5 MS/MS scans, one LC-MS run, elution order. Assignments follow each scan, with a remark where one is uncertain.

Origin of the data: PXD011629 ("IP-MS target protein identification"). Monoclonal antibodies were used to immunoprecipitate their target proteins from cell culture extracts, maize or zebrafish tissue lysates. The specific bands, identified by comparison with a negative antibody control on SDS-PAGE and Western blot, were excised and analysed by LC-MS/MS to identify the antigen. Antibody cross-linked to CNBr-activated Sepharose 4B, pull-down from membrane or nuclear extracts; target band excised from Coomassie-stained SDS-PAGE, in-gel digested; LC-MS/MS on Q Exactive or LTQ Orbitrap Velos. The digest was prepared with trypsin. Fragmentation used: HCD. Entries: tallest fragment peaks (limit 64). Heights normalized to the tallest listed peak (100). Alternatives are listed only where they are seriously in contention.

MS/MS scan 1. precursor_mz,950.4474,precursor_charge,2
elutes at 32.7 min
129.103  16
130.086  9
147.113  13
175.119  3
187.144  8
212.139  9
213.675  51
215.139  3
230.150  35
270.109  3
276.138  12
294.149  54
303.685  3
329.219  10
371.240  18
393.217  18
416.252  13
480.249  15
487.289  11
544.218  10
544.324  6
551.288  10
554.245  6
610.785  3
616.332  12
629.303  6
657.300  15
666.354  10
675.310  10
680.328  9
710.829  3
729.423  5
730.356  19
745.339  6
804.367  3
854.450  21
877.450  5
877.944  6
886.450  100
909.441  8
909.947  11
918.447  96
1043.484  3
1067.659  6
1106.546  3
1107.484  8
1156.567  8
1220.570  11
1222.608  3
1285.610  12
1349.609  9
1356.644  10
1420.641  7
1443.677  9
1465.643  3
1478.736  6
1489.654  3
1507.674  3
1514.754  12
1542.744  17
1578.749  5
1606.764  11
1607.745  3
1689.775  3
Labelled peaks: 918.447 is p-CH4SO 2+ | 294.149 is y2 | 230.150 is y2-CH4SO | 393.217 is y3 | 371.240 is b3 | 129.103 is y1-H2O | 480.249 is y4 | 416.252 is y4-CH4SO | 147.113 is y1 | 616.332 is y6-CH4SO | 276.138 is y2-H2O | 487.289 is y5-CH4SO | 1606.764 is b14 | 1220.570 is b10 | 675.310 is b11 2+ | 551.288 is y5 | 329.219 is y3-CH4SO | 680.328 is y6 | 130.086 is y1-NH3 | 1349.609 is b11 | 187.144 is a2 | 1107.484 is b9 | 1420.641 is b12 | 745.339 is b13-H2O 2+ | 554.245 is b9 2+ | 1578.749 is a14 | 610.785 is b10 2+ | 710.829 is b12 2+ | 215.139 is b2 | 1489.654 is b13-H2O | 1689.775 is b15-CH4SO | 1507.674 is b13
Possible sequences:
* TIRPMDM[+31.9898]ETIEASVM[+15.9949]K, probability 70%
* TIRPM[+31.9898]DMETIEASVM[+15.9949]K, probability 20%
Taxon: Homo sapiens
Observed mass: 1898.880 Da

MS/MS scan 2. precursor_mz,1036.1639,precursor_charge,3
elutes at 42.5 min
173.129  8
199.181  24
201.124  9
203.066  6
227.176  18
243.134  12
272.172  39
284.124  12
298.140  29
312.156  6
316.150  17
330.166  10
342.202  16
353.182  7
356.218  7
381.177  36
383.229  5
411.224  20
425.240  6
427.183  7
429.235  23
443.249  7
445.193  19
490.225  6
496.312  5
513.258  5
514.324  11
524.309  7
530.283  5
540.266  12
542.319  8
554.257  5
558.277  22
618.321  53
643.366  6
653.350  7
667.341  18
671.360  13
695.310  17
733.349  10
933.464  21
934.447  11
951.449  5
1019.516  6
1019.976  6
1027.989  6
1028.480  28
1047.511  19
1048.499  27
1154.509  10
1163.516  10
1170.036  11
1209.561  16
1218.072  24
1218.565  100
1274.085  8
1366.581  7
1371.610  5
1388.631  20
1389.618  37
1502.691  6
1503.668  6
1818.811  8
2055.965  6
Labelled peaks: 1218.565 is y23 2+ | 618.321 is y5 | 1389.618 is y12 | 381.177 is int. EPPG | 298.140 is int. LDS-H2O | 1028.480 is y19 2+ | 1048.499 is y9 | 199.181 is a2 | 429.235 is b4 | 933.464 is y8 | 411.224 is b4-H2O | 445.193 is int. DSLE | 227.176 is b2 | 316.150 is int. LDS | 695.310 is y12 2+ | 342.202 is b3 | 1209.561 is y23-H2O 2+ | 671.360 is b6 | 243.134 is int. LE | 284.124 is int. PGE | 514.324 is a5 | 1170.036 is y22 2+ | 330.166 is int. SLE | 1163.516 is y10 | 733.349 is y6 | 201.124 is int. SL | 173.129 is int. SL-CO | 1274.085 is y24-H2O 2+ | 542.319 is b5 | 653.350 is b6-H2O | 524.309 is b5-H2O | 643.366 is a6 | 203.066 is int. DS | 1502.691 is y13 | 312.156 is int. SLE-H2O | 2055.965 is y19 | 1371.610 is y12-H2O | 554.257 is int. PGPSTN | 951.449 is y17 2+
Possible sequences:
* LLDSLEPPGEPGPSTNIPEN[+0.9840]DTVDGREEK, probability 98%
Calculated mass: 3105.4626 Da
Explained intensity: 71%
Taxon: Homo sapiens
Observed mass: 3105.470 Da
Order not fixed by the main ion series: P8-E10, P11-G12, P13-N16, P18-E19, T22-V23, G25-K29

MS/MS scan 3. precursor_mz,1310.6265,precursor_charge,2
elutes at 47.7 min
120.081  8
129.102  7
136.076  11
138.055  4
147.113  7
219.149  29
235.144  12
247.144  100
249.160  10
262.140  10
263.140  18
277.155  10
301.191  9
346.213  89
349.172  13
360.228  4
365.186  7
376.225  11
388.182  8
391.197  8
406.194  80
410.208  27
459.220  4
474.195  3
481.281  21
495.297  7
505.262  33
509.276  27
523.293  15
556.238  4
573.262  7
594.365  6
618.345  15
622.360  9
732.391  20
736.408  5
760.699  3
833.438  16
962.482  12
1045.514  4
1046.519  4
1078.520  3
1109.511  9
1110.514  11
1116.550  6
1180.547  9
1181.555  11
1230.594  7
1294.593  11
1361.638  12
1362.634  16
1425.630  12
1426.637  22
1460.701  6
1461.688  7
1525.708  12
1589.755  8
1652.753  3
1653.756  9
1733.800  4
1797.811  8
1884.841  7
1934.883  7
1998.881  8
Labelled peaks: 247.144 is b2 | 346.213 is b3 | 406.194 is y4 | 505.262 is y5 | 219.149 is a2 | 410.208 is int. FVY | 509.276 is b4 | 481.281 is a4 | 732.391 is y7 | 263.140 is int. VY | 833.438 is y8 | 618.345 is y6 | 523.293 is int. FVYI | 349.172 is y3 | 235.144 is int. VY-CO | 962.482 is y9 | 1181.555 is y11 isotope | 376.225 is int. VYI | 136.076 is imm Y | 1110.514 is y10 isotope | 249.160 is int. YI-CO | 277.155 is int. YI | 262.140 is y2 | 1109.511 is y10 | 622.360 is b5 | 1180.547 is y11 | 1653.756 is y16 | 388.182 is y4-H2O | 120.081 is imm F | 1589.755 is y16-CH4SO | 391.197 is int. YIN | 1797.811 is y18 | 1998.881 is y20 | 1884.841 is y19 | 129.102 is y1-H2O | 1461.688 is y14-CH4SO | 1934.883 is y20-CH4SO | 147.113 is y1 | 1116.550 is y11-CH4SO | 594.365 is a5 | 736.408 is b6 | 1046.519 is y10-CH4SO isotope | 1733.800 is y18-CH4SO | 1045.514 is y10-CH4SO | 1078.520 is b11-NH3
Possible sequences:
* VFVYINSGSGAVMN[+0.9840]AM[+15.9949]ETNLVGSDK, probability 55%
* VFVYINSGSGAVMNAM[+15.9949]ETNLVGSDK at M+1, probability 35%
Taxon: Homo sapiens
Observed mass: 2619.238 Da

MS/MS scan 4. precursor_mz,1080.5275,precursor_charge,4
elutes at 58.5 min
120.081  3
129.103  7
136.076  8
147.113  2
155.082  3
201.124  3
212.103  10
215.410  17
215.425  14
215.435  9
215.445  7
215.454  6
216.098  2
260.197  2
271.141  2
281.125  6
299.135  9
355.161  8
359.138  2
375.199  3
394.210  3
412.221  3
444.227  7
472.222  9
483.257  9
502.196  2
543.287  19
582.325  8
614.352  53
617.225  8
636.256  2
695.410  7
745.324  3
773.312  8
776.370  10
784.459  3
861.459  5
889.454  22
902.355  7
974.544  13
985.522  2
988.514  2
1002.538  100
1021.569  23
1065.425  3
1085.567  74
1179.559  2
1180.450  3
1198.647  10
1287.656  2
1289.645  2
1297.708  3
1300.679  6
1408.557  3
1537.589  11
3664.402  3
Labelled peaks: 1002.538 is b8 | 1085.567 is y10 | 614.352 is y5 | 1021.569 is y10-CH4SO | 889.454 is b7 | 543.287 is y10 2+ | 974.544 is a8 | 1198.647 is y11 | 776.370 is b6 | 212.103 is int. PN | 299.135 is int. PNS | 472.222 is int. PGM[+15.9949]GI | 483.257 is int. PNSLA | 582.325 is int. PNSLAV | 617.225 is int. PGMSED | 355.161 is int. PEQ | 136.076 is imm Y | 129.103 is y1-H2O | 281.125 is int. PNS-H2O | 861.459 is a7 | 155.082 is int. PG | 412.221 is int. PNSL | 784.459 is y7 | 201.124 is int. SL | 1287.656 is b11 | 147.113 is y1 | 260.197 is y2 | 988.514 is y9 | 359.138 is int. PGM[+15.9949]G | 502.196 is int. PGMSE
Possible sequences:
* DRYNLNLLPGMSEDGVEYDDLEPNSLAVIPGM[+15.9949]GIPEQLK at M+1, probability 85%
* another sequence or form, probability 15%
Calculated mass: 4317.0821 Da
Explained intensity: 76%
Taxon: Homo sapiens
Observed mass: 4318.081 Da (M+1 peak)
Order not fixed by the main ion series: D1-N6, P9-M11, S12-V28, G31-M32, G33-I34, P35-Q37

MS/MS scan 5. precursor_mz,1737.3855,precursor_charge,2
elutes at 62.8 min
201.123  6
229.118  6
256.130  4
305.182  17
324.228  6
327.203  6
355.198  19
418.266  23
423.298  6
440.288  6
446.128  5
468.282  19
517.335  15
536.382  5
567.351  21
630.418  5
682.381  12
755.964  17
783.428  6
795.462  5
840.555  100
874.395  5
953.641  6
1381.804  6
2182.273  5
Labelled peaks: 840.555 is y8 | 418.266 is y4 | 567.351 is int. PTGVLV | 355.198 is int. VPTG | 468.282 is int. PTGVL | 305.182 is y3 | 517.335 is y5 | 682.381 is b7 | 423.298 is int. PLLV | 1381.804 is y13 | 229.118 is b2 | 953.641 is y9 | 201.123 is a2 | 324.228 is int. IPL | 630.418 is y6 | 795.462 is b8 | 536.382 is int. PLLVI | 256.130 is int. PTG
Possible sequences:
* DLVPTGVLVTN[+0.9840]GDYDQEQFADNQIPLLVIGTK, probability 80%
* another sequence or form, probability 20%
Observed mass: 3472.756 Da